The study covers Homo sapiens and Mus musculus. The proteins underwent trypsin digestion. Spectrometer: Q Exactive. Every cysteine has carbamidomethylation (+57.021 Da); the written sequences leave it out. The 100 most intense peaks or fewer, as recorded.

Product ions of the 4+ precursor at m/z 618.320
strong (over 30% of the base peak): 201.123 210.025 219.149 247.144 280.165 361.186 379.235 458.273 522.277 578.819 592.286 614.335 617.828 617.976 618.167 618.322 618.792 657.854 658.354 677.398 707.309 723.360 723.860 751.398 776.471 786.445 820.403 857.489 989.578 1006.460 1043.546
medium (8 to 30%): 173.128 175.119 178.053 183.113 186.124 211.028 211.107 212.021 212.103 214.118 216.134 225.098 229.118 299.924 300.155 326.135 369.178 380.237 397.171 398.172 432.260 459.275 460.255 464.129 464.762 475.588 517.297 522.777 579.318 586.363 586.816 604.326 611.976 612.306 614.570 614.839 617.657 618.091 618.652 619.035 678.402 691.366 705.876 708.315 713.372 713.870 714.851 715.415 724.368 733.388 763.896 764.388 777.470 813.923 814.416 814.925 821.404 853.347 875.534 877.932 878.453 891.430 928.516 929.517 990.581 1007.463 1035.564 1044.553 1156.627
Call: SKTVTSFYNQSAIDAAAEKPSVR
Est. probability: 99%
Molecular formula: C107H172N30O37; Calculated mass: 2469.2500 Da; Intensity explained: 35%; Species: Homo sapiens; Neutral mass: 2469.251 Da
Peak identities: 618.322 parent^4, 657.854 y(13)^2, 614.335 y(12)^2, 522.277 y(10)^2, 458.273 y(4), 578.819 y(11)^2, 786.445 y(7), 1043.546 y(10), 751.398 b(7), 857.489 y(8), 658.354 y(13)^2+i, 464.762 y(9)^2, 614.839 y(12)^2+i, 715.415 y(6), 928.516 y(9), 586.363 y(5), 733.388 b(7)-H2O, 522.777 y(10)^2+i, 175.119 y(1), 579.318 y(11)^2+i, 1044.553 y(10)+i, 216.134 b(2), 713.372 y(14)-NH3^2, 300.155 b(3)-NH3, 1156.627 y(11), 459.275 y(4)+i, 214.118 internal AAA, 713.870 y(14)-NH3^2+i, 929.517 y(9)+i, 604.326 b(6), 517.297 b(5), 398.172 internal SFY